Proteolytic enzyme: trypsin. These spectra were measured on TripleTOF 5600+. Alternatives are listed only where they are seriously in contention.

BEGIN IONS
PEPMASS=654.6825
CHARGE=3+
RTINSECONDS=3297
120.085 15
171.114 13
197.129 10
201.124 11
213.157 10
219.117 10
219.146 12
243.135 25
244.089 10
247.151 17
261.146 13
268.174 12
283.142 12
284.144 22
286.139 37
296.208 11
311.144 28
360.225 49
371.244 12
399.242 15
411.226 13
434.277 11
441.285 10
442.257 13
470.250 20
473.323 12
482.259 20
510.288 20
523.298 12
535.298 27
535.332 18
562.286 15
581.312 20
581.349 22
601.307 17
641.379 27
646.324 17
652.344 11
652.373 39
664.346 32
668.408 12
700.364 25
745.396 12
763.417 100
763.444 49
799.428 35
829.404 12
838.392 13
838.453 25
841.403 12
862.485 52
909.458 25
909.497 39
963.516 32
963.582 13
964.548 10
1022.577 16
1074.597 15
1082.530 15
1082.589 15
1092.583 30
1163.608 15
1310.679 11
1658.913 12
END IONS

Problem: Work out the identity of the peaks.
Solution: y7 at 763.417, y8 at 862.485, b7 at 652.373, b3 at 286.139, b8 at 799.428, y6 at 664.346, y10 at 1092.583, y5 at 535.298, b5 at 482.259, y11 at 1163.608, b2 at 171.114, y16-H2O at 1658.913, y7-H2O at 745.396, y12 at 1310.679

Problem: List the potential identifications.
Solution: VADPVVAFAETVVETSSLK
Conf.: 99%

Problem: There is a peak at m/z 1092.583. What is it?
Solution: m/z 1092.583 corresponds to y10, i.e. the last 10 residues (ETVVETSSLK), charge 1+.

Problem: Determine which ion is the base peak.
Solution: The ion y7 accounts for m/z 763.417: the last 7 residues (VETSSLK), charge 1+.

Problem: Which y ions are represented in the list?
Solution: y5, y6, y7, y8, y10, y11 and y12.

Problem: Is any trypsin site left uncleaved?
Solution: Missed cleavages: none.